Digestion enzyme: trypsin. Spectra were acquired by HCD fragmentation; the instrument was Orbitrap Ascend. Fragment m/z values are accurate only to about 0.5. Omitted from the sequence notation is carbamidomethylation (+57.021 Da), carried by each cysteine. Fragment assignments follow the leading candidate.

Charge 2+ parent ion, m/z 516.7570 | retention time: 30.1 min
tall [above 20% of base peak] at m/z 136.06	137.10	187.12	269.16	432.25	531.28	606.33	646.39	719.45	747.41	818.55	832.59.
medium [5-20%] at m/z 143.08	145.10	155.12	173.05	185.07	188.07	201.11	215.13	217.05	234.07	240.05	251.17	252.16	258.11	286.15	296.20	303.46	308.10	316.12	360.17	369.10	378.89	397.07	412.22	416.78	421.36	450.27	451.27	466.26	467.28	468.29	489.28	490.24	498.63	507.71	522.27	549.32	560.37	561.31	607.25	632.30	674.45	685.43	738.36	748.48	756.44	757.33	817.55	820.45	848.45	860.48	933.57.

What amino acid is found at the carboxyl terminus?
That is lysine (K).

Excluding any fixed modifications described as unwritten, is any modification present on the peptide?
Yes; a heavy SILAC label on K9.

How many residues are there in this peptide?
9 amino acid residues.

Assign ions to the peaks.
155.12 = y1 +K(+8), 269.16 = y2 +N, 432.25 = y3 +Y, 531.28 = y4 +V, 646.39 = y5 +D, 747.41 = y6 +T, 860.48 = y7 +L, 173.05 = b2 +DG, 286.15 = b3 +L, 251.17 = y2-H2O, 252.16 = y2-NH3, 369.10 = b4-H2O, 145.10 = a2, 258.11 = a3, 507.71 = precursor-H2O++, 136.06 = immonium Y, 748.48 = y6 isotope

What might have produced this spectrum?
1. DGLTDVYNK(+8) | near certain

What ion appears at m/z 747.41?
The peak at m/z 747.41 is assigned to y6, which represents the last 6 residues (TDVYNK), charge 1+.